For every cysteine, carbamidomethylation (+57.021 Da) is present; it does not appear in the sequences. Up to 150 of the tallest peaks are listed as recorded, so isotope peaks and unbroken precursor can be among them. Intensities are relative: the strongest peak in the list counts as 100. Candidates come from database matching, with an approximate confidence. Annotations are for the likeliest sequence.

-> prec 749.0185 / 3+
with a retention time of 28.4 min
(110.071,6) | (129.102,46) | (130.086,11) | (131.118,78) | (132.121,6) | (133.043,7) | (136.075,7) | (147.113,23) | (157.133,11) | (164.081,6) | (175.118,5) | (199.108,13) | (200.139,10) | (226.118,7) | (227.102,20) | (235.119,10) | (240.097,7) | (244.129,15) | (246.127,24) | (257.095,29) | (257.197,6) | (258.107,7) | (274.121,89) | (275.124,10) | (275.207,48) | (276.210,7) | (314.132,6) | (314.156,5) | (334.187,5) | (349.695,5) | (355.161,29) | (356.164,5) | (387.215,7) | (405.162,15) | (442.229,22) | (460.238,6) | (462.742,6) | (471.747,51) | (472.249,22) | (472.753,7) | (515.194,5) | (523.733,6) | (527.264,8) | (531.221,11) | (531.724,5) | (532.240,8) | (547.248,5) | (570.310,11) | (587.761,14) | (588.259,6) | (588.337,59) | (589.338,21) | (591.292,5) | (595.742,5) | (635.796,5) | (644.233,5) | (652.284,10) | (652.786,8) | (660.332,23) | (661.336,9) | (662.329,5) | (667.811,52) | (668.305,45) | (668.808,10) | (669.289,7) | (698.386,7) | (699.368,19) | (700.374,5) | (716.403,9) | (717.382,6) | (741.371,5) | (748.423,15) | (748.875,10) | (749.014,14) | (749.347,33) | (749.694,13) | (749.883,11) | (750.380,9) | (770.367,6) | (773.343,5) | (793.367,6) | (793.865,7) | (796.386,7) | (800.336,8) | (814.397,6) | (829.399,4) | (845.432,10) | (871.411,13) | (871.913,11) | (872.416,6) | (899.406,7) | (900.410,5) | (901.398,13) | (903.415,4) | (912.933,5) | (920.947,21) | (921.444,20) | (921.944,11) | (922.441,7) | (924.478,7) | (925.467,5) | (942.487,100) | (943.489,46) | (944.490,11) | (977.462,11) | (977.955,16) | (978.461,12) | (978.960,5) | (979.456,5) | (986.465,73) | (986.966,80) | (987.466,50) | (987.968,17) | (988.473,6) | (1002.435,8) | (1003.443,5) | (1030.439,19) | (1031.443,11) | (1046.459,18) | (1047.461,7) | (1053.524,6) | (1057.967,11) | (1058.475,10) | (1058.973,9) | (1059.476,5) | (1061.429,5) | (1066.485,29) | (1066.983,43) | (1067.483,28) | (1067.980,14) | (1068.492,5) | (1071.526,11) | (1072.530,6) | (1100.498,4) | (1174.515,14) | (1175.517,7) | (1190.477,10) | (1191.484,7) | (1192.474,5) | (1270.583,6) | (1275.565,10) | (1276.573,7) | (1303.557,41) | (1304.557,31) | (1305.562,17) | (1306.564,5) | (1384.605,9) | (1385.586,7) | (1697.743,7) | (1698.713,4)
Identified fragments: y1-18 129.102 | y1-17 130.086 | imm C(cam) 133.043 | y1 147.113 | internal PT 199.108 | internal QP 226.118 | internal EP 227.102 | internal EQ-18 240.097 | internal DK 244.129 | a2 246.127 | y2-18 257.197 | internal EQ 258.107 | b2 274.121 | b2 iso1 275.124 | y2 275.207 | y2 iso1 276.210 | internal PTD 314.132 | y6-18(2+) 349.695 | internal QEP 355.161 | internal QEP iso1 356.164 | internal MVR 387.215 | b3 405.162 | internal PTDK 442.229 | y8-18(2+) 462.742 | y8(2+) 471.747 | y8(2+) iso1 472.249 | y8(2+) iso2 472.753 | internal PCEQ 515.194 | b8(2+) 523.733 | y9-18(2+) 527.264 | internal CMVR 547.248 | b9(2+) 587.761 | b9(2+) iso1 588.259 | y5 588.337 | y5 iso1 589.338 | y10-18(2+) 591.292 | internal PCEQE 644.233 | b10(2+) 652.284 | b10(2+) iso1 652.786 | b5 660.332 | b5 iso1 661.336 | y6-18 698.386 | y6-17 699.368 | y6-17 iso1 700.374 | parent(3+) 749.014 | parent(3+) iso1 749.347 | y13(2+) 793.367 | y13(2+) iso1 793.865 | y7 845.432 | y14(2+) 871.411 | y14(2+) iso1 871.913 | y14(2+) iso2 872.416 | b7-18 899.406 | b7-18 iso1 900.410 | y15(2+) 920.947 | y15(2+) iso1 921.444 | y15(2+) iso2 921.944 | y15(2+) iso3 922.441 | y8-18 924.478 | y8-17 925.467 | y8 942.487 | y8 iso1 943.489 | y8 iso2 944.490 | y16-18(2+) 977.462 | y16-17(2+) 977.955 | y16-17(2+) iso1 978.461 | y16-17(2+) iso2 978.960 | y16-17(2+) iso3 979.456 | y16(2+) 986.465 | y16(2+) iso1 986.966 | y16(2+) iso2 987.466 | y16(2+) iso3 987.968 | b8 1046.459 | b8 iso1 1047.461 | y9-18 1053.524 | y17-17(2+) 1057.967 | y17-17(2+) iso1 1058.475 | y17-17(2+) iso2 1058.973 | y17-17(2+) iso3 1059.476 | y17(2+) 1066.485 | y17(2+) iso1 1066.983 | y17(2+) iso2 1067.483 | y17(2+) iso3 1067.980 | y9 1071.526 | y9 iso1 1072.530 | b9 1174.515 | b9 iso1 1175.517 | a10 1275.565 | a10 iso1 1276.573 | b10 1303.557 | b10 iso1 1304.557 | b10 iso2 1305.562 | b10 iso3 1306.564
Possible identities:
#1 LCMVRPCEQEPEQPTDKK - near certain
Theoretical neutral mass: 2244.0337 Da
Intensity explained: 74%
Cleavages seen: 12 of 17
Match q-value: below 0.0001
From protein: CCN family member 3 (CCN3, P48745)
Taxon: Homo sapiens
Order not fixed by the main ion series: P6-E8, E12-Q13, P14-D16

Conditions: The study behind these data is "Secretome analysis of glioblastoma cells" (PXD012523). The sample was taken from Homo sapiens. The sample was digested using trypsin. These are HCD spectra acquired on Q Exactive.